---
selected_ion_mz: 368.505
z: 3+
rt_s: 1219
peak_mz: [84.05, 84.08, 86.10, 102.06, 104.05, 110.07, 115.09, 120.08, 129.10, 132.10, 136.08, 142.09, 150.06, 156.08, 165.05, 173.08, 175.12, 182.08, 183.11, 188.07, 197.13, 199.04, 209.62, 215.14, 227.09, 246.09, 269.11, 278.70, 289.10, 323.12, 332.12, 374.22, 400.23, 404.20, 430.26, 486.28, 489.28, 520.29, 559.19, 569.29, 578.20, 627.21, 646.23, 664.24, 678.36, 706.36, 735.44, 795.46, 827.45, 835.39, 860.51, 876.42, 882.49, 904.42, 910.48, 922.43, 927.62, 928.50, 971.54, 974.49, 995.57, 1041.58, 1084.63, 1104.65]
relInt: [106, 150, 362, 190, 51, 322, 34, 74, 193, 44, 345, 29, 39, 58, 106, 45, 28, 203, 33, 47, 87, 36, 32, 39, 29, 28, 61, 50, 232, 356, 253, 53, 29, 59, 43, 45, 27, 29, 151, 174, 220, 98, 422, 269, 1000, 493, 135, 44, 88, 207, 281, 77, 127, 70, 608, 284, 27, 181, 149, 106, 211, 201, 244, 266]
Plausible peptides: {"HRFAGHESY": "near certain"}
Formula: C49H66N16O14
Calculated monoisotopic mass: 1102.4944 Da
Bonds covered: 4 of 8
Protein match: Zinc finger protein 638 (ZNF638, Q14966)
Species: Homo sapiens
Neutral mass: 1102.493 Da
Order not shown by the fragments: H1-G5
Identified fragments:
y(1): 182.08
y(2): 269.11
b(5): 569.29
b(6): 706.36
b(7): 835.39
b(8): 922.43
b(8)-H2O: 904.42
a(6): 678.36
imm. E-H2O: 84.05
imm. E: 102.06
imm. H: 110.07
imm. F: 120.08
imm. Y: 136.08

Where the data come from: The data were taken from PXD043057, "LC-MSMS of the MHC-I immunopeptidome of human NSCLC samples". The sample is from Homo sapiens. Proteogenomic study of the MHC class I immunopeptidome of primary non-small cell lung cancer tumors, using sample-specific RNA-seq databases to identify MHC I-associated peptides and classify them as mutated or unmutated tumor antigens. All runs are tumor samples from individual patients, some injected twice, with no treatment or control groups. Sample conditions: material: lung tumor tissue; clinical group: non-small cell lung carcinoma; extract: MHC class I immunoprecipitation (W6/32), eluted peptides. Protease: none. The measurements were made on orbitrap.